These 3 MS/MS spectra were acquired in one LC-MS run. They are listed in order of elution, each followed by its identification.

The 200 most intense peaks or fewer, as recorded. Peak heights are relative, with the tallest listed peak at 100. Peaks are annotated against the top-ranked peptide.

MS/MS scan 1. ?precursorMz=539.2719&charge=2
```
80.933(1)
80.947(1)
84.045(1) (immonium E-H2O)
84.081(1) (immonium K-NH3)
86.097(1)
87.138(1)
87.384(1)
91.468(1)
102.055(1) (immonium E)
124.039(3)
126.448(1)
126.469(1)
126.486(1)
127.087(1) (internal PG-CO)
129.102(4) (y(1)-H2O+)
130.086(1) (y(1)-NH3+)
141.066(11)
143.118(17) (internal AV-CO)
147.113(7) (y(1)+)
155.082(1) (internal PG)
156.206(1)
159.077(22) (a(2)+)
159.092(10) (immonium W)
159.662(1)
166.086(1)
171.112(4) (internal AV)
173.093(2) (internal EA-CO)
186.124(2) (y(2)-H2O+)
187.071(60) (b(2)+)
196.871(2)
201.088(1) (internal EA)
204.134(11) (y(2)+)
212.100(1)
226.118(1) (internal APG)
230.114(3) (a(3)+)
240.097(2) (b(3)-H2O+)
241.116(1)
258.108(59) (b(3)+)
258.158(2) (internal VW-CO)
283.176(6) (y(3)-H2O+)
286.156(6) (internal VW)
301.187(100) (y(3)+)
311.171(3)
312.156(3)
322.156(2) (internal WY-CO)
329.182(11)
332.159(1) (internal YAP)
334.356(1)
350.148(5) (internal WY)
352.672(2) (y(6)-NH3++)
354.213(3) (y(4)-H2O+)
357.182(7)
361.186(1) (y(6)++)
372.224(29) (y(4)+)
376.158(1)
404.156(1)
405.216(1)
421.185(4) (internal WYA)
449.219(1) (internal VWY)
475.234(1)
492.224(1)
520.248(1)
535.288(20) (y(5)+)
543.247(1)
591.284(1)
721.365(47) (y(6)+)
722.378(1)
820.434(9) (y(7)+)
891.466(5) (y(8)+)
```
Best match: GEAVWYAPGK
Reliability: 0.99
Close rivals: none found

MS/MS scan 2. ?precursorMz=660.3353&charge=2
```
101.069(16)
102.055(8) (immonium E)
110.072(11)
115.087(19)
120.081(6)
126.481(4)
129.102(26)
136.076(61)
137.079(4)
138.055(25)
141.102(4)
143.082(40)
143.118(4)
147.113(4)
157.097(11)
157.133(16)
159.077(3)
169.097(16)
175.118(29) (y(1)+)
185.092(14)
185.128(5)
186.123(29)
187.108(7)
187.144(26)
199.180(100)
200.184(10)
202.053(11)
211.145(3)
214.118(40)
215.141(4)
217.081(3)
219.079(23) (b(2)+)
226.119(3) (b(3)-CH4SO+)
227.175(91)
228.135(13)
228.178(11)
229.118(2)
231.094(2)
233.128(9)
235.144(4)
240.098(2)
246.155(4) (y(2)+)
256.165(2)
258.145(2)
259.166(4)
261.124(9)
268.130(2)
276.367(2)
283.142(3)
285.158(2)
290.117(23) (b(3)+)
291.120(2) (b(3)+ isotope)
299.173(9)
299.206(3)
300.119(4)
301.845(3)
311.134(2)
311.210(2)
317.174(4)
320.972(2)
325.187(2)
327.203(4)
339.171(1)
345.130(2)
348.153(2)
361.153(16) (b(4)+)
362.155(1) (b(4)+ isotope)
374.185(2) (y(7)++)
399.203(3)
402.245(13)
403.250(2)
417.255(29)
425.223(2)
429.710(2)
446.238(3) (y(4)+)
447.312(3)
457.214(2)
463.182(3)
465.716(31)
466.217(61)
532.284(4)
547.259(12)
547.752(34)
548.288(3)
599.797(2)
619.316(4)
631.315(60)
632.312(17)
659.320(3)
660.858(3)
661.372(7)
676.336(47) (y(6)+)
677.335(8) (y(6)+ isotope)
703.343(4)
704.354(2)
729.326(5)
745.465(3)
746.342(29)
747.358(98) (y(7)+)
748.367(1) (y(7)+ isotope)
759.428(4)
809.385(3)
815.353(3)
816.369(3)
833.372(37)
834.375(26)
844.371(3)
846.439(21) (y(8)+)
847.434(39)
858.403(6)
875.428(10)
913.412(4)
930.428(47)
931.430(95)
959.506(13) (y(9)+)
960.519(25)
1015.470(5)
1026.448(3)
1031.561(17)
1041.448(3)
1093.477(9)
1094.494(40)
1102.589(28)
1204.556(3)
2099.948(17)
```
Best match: AM[+15.9949]AAIVAETAEAR
Reliability: 0.99
Close rivals: none found

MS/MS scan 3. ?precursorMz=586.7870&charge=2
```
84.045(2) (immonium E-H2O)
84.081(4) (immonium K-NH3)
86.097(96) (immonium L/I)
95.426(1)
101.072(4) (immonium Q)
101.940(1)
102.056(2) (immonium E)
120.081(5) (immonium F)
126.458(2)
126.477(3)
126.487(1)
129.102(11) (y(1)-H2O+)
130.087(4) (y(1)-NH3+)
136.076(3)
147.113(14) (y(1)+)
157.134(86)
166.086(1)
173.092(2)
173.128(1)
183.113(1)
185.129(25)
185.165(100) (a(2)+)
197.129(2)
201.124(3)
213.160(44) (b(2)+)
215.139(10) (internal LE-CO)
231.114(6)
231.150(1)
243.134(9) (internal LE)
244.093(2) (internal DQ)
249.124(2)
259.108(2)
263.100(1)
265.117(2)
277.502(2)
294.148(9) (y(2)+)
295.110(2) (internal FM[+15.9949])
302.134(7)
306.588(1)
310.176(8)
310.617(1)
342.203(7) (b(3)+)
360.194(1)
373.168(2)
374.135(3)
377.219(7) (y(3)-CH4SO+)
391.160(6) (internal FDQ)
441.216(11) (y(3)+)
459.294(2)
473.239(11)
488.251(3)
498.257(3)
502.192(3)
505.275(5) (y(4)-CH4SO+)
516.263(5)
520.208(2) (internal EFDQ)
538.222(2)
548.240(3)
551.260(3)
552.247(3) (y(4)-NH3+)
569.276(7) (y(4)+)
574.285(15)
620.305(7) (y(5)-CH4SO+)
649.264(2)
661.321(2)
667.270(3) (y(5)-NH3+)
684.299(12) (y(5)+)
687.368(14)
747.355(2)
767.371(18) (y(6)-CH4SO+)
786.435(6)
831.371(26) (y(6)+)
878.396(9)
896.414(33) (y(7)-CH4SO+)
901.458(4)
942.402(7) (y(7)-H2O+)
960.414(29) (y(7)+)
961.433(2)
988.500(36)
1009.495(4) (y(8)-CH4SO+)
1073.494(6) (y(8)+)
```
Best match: VLEFDQFM[+15.9949]K
Reliability: 0.99
Close rivals: none found
Looks chimeric with: AISDVITYYK (2+), giving b(2)+ 185.129, y(2)+ 310.176, y(3)+ 473.239, y(4)+ 574.285, y(5)+ 687.368, y(6)+ 786.435, y(8)+ 988.500

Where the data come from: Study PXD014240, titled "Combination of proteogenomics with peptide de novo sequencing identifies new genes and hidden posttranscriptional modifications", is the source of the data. The sample is from Sordaria macrospora. Recorded for this sample: strain: R19027 (wild type); genotype: wild type; genome: PRJNA391581; material: mycelium; time: 7 days; medium: BMM liquid medium; method: trypsin digestion, pH 8. The sample was digested using trypsin.